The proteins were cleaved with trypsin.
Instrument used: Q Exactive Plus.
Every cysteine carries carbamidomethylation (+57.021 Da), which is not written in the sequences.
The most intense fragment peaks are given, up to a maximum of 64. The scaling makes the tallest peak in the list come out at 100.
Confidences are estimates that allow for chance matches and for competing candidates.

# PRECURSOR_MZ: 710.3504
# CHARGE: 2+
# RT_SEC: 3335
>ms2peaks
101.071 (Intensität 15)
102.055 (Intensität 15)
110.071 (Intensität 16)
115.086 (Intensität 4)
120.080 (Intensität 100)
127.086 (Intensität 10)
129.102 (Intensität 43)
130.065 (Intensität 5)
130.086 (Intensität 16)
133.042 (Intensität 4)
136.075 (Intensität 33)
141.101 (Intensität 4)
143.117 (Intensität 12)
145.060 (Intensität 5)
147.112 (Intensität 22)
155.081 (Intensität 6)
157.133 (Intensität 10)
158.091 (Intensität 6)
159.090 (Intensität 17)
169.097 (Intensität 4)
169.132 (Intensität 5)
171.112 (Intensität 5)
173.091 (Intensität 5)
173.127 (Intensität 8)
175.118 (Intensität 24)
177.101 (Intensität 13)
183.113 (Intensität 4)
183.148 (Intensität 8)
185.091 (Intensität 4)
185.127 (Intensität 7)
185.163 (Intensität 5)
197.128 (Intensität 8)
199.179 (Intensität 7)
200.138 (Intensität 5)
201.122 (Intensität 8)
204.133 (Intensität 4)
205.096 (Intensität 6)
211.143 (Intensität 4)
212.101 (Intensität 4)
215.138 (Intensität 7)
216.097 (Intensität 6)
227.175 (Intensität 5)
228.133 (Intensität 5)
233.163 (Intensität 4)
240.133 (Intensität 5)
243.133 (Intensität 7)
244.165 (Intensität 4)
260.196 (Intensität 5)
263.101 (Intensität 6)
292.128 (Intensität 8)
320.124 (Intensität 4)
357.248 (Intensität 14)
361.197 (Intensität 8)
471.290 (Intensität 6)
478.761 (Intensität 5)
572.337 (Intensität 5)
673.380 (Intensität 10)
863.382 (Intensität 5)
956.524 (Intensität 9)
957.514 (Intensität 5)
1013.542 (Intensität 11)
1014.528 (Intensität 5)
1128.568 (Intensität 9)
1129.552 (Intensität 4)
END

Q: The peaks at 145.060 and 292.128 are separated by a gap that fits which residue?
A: gap=147.068; residue=phenylalanine (F); residue mass=147.068

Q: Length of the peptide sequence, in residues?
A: Residues: 13.

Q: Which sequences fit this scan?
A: SGFDGPWTTNPLK
Est. probability: 99%

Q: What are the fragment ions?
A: [(147.112, "y(1)"), (260.196, "y(2)"), (357.248, "y(3)"), (471.290, "y(4)"), (572.337, "y(5)"), (673.380, "y(6)"), (956.524, "y(8)"), (478.761, "y(8)^2+"), (1013.542, "y(9)"), (1128.568, "y(10)"), (145.060, "b(2)"), (292.128, "b(3)"), (129.102, "y(1)-H2O"), (130.086, "y(1)-NH3"), (320.124, "int(GFD)"), (120.080, "Imm-F"), (159.090, "Imm-W")]

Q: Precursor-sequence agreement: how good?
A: By calculation the m/z is 710.3488, which means an error of +2.3 ppm.

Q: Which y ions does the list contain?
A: y1, y2, y3, y4, y5, y6, y8, y9 and y10.